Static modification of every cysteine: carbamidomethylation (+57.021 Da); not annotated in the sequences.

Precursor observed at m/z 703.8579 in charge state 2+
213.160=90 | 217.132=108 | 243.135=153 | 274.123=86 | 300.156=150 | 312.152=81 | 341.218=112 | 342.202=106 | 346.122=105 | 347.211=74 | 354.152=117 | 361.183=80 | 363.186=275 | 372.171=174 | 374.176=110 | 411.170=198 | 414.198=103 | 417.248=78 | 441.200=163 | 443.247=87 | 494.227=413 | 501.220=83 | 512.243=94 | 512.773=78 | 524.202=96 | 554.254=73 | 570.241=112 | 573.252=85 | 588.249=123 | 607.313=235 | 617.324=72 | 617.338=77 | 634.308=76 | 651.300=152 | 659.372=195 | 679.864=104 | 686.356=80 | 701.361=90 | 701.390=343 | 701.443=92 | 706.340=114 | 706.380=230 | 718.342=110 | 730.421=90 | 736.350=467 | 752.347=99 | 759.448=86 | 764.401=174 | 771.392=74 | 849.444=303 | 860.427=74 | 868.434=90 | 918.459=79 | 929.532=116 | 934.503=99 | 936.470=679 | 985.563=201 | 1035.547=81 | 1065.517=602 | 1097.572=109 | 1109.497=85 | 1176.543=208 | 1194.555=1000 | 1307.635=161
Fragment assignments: y3 +SEK (363.186), y4 +M (494.227), y5 +I (607.313), y6 +E (736.350), y7 +L (849.444), y8 +S (936.470), y9 +E (1065.517), y10 +E (1194.555), y11 +L (1307.635), b2 +VL (213.160), b3 +E (342.202), y6-H2O (718.342), y8-H2O (918.459), y10-H2O (1176.543), LE internal (243.135), EES internal (346.122), EIM internal (374.176), SLEI internal (443.247)
Best hit: VLEESLEIMSEK
Match confidence: 99%
Modifications: none
Chemical formula: C60H103N13O23S
Calculated mass: 1405.7010 Da
Bond coverage: 9 of 11
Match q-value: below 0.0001
Observed mass: 1405.701 Da

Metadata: Organism(s): Arabidopsis thaliana. Recorded for this sample: extract: IgG bead affinity purification, in-gel tryptic digest. Proteins were subjected to digestion with trypsin. The measurements were made on maXis.